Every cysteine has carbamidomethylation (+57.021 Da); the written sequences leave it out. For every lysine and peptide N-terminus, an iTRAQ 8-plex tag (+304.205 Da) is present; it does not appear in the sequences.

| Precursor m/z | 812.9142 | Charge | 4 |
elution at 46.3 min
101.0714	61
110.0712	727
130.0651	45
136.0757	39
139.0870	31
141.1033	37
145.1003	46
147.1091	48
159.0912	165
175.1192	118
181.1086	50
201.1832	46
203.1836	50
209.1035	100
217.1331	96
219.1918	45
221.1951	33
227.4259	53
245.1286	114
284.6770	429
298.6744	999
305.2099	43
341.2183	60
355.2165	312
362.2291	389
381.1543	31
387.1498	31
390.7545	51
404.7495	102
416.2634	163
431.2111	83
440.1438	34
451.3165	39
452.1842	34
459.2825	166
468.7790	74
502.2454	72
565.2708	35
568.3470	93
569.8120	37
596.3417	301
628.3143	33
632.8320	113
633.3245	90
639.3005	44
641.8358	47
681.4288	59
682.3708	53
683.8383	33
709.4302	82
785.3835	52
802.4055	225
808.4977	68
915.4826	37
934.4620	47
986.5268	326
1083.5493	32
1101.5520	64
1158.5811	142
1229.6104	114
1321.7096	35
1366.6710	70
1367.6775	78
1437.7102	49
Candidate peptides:
#1 GPHLVQSDGSVPFWAHAGN(deam)AIPSSDQIR [0.99]
Elemental formula: C137[13C]7H218N41[15N]O44 | Theoretical neutral mass: 3247.6317 Da | Share of listed intensity explained: 82% | Bond coverage: 19 of 27 | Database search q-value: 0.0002 | Neutral mass: 3247.628 Da | Order not fixed by the main ion series: S7-D8, G9-S10, P12-W14, P22-D25, Q26-I27
Explained peaks: 101.0714 Q immonium | 110.0712 H immonium | 159.0912 W immonium | 175.1192 y1 | 181.1086 int AH-CO | 209.1035 int AH | 217.1331 int PF-CO | 245.1286 int PF | 298.6744 b3++ | 305.2099 whole tag | 341.2183 int LVQ | 355.2165 b4++ | 362.2291 b1 | 381.1543 int HAGN(deam) | 387.1498 int PSSD | 404.7495 b5++ | 416.2634 y3 | 459.2825 b2 | 468.7790 b6++ | 502.2454 int PFWA | 568.3470 a3 | 569.8120 b8++ | 596.3417 b3 | 632.8320 b10-H2O++ | 633.3245 b10-NH3++ | 639.3005 int PFWAH | 641.8358 b10++ | 682.3708 b11-H2O++ | 683.8383 y13++ | 709.4302 b4 | 785.3835 y7-NH3 | 802.4055 y7 | 808.4977 b5 | 915.4826 y8 | 934.4620 y17++ | 986.5268 y9 | 1083.5493 y10-H2O | 1101.5520 y10 | 1158.5811 y11 | 1229.6104 y12 | 1366.6710 y13 | 1367.6775 y13 isotope | 1437.7102 y14

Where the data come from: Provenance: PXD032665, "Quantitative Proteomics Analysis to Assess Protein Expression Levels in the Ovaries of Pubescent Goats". Organism(s): Capra hircus. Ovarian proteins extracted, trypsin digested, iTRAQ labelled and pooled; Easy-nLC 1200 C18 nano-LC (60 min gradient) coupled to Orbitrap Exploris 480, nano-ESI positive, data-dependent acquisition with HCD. Conditions of this sample: strain: Anhui white goat; material: ovary; itraq mix: prepubertal and pubertal ovaries. The protease here was trypsin.